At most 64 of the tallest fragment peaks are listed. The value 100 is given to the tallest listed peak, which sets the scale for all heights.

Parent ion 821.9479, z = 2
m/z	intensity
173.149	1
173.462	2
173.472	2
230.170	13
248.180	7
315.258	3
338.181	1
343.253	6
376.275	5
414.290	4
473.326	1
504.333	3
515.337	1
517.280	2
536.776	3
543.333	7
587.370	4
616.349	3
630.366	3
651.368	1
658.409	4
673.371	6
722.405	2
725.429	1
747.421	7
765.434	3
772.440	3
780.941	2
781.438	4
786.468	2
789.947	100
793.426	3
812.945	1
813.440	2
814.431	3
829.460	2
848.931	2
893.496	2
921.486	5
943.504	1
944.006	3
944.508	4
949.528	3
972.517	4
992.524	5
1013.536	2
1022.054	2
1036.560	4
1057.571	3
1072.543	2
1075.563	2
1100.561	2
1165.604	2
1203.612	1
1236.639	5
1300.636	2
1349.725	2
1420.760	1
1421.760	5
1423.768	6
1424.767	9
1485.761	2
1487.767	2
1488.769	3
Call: [TMT6plex]-LAESYQAM[Oxidation]QK[TMT6plex]
Certainty: 99%
Could also be: none found
Calculated monoisotopic mass: 1641.8802 Da | Mass error: +0.6 ppm | Backbone bonds with an ion: 9 of 9 | Protein's organism: Chaetomium thermophilum
Peak labels:
mz,ion
230.170,whole tag
315.258,a1
343.253,b1
376.275,y1
414.290,b2
504.333,y2
515.337,a3
543.333,b3
587.370,y3-CH4SO
630.366,b4
651.368,y3
658.409,y4-CH4SO
722.405,y4
765.434,a5
786.468,y5-CH4SO
789.947,prec-CH4SO^2
793.426,b5
812.945,prec-H2O^2
813.440,prec-H2O^2 isotope
893.496,a6
921.486,b6
949.528,y6-CH4SO
992.524,b7
1013.536,y6
1036.560,y7-CH4SO
1075.563,b8-CH4SO
1100.561,y7
1165.604,y8-CH4SO
1203.612,b9-CH4SO
1236.639,y9-CH4SO
1300.636,y9

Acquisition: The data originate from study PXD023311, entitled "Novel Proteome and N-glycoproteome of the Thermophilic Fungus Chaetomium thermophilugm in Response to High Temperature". The sample was prepared from Thermochaetoides thermophila. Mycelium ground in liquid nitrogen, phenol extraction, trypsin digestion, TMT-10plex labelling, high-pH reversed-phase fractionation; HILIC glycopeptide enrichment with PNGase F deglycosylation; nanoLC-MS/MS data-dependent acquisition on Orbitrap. Sample conditions: strain: CGMCC 3.17990; material: mycelium; medium: CCM medium; time: 3 days growth; temperature: 30, 50 and 55 °C mixed in one TMT set; fraction: 9. The proteins were cleaved with trypsin. The fragmentation method was HCD, and the measurements were made on Q Exactive Plus.